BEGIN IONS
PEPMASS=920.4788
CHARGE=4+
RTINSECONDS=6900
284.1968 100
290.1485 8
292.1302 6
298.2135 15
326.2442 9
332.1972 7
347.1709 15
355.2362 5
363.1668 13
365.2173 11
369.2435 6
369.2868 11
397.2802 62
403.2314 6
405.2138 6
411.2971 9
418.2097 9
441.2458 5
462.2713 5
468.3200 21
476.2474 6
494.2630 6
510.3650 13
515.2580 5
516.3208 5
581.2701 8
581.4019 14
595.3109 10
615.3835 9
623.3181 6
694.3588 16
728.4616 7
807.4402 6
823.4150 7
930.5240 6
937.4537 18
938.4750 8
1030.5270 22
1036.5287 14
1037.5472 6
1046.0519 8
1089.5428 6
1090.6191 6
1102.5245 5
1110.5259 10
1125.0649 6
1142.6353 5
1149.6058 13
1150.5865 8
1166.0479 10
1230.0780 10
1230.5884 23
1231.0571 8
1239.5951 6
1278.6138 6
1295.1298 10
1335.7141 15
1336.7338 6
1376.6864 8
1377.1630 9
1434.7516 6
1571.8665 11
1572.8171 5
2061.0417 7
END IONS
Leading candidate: ALVLIAFAQYLQQC(+57.02)PFEDHVK(+58.01)LVNEVTEFAK
P(correct): 0.75
Measured neutral mass: 3677.886 Da
Identified fragments:
  365.2173 y3
  494.2630 y4
  595.3109 y5
  823.4150 y7
  937.4537 y8
  1036.5287 y9
  1149.6058 y10
  1335.7141 y11
  1571.8665 y13
  1030.5270 y17^2
  1110.5259 y18^2
  1295.1298 y21^2
  1376.6864 y22^2
  284.1968 b3
  397.2802 b4
  510.3650 b5
  581.4019 b6
  728.4616 b7
  1090.6191 b10
  476.2474 y4-18
  1166.0479 y19-17^2
  1230.0780 y20-17^2
  369.2868 a4
  290.1485 AFA internal
  292.1302 QY internal
  298.2135 LIA internal
  326.2442 LVL internal
  332.1972 IAF internal
  347.1709 FAQ internal
  363.1668 AQY internal
  403.2314 IAFA internal
  405.2138 QYL internal
  418.2097 AFAQ internal
  1230.5884 y20-17^2+i

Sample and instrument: Sample organism: Homo sapiens. The sample: material: wound fluid; clinical group: fingertip amputation wound; treatment: silicone finger cap. The proteins underwent trypsin digestion. Spectra from Q Exactive HF.